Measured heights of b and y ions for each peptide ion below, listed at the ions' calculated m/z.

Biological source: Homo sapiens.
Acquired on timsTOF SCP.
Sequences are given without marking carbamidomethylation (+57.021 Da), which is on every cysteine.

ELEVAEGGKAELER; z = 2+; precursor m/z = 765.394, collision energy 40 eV
243.134   0.446 b2; 372.177   0.769 b3; 417.246   0.347 y3; 471.245   1.000 b4; 542.282   0.383 b5
546.288   0.263 y4; 617.325   0.669 y5; 671.325   0.438 b6; 745.420   0.283 y6; 802.442   0.498 y7
859.463   0.510 y8; 988.506   0.171 y9; 1059.543   0.343 y10; 1113.542   0.167 b11; 1158.611   0.183 y11
1287.654   0.231 y12

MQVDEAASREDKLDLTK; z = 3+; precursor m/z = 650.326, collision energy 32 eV
248.160   0.492 y2; 260.106   0.350 b2; 359.175   0.342 b3; 361.245   0.191 y3; 416.742   0.573 y7 2+
474.202   0.187 b4; 476.271   0.427 y4; 589.356   0.358 y5; 602.830   0.394 y10 2+; 638.349   0.602 y11 2+
673.867   0.512 y12 2+; 738.389   0.569 y13 2+; 795.902   0.886 y14 2+; 845.436   1.000 y15 2+; 901.933   0.037 b16 2+
909.466   0.419 y16 2+; 1117.621   0.370 y9

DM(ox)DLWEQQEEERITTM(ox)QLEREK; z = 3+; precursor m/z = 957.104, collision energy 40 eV
263.070   0.262 b2; 378.097   0.500 b3; 432.257   0.897 y3; 491.181   1.000 b4; 802.442   0.452 y6
806.303   0.563 b6; 968.476   0.500 y15 2+; 1032.505   0.079 y16 2+; 1097.026   0.643 y17 2+; 1190.066   0.381 y18 2+
1304.121   0.619 y20 2+